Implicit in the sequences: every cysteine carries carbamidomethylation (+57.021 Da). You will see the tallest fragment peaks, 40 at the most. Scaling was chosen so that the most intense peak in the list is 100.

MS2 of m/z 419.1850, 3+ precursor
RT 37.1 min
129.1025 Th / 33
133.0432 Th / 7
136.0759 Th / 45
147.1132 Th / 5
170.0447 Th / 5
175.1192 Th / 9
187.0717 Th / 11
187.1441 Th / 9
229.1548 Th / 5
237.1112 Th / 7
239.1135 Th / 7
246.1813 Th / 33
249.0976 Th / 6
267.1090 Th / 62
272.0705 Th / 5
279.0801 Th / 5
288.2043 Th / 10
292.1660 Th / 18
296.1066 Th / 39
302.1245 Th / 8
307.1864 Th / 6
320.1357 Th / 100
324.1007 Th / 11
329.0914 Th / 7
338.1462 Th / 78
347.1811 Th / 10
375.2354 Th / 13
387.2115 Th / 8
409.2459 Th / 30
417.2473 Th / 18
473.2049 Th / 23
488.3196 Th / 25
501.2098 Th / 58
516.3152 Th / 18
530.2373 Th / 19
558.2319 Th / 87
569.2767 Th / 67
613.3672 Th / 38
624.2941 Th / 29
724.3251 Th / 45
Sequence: HEAYGECYKV
Estimated confidence: high, 99%
Calculated mass: 1254.5339 Da
Mass error: -0.6 ppm
Explained intensity: 67%
Source protein: Collagen alpha-2(VI) chain (COL6A2, P12110)
Location: 240-249
Taxon: Homo sapiens
Specificity: one end was not made by the enzyme
Marked peaks: 320.1357 b3-H2O | 558.2319 b5 | 338.1462 b3 | 569.2767 y4 | 267.1090 b2 | 501.2098 b4 | 136.0759 imm(Y) | 296.1066 int. CY-CO | 246.1813 y2 | 409.2459 y3 | 530.2373 a5 | 292.1660 int. YK | 324.1007 int. CY | 187.0717 int. GE | 239.1135 a2 | 133.0432 imm(C(cam)) | 249.0976 b2-H2O | 229.1548 y2-NH3

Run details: Sample origin: Homo sapiens. Sample details: clinical group: ovarian cancer metastasis; extract: ECM enrichment, urea solubilization, trypsin digest. Digestion: trypsin. Data acquired on Q Exactive.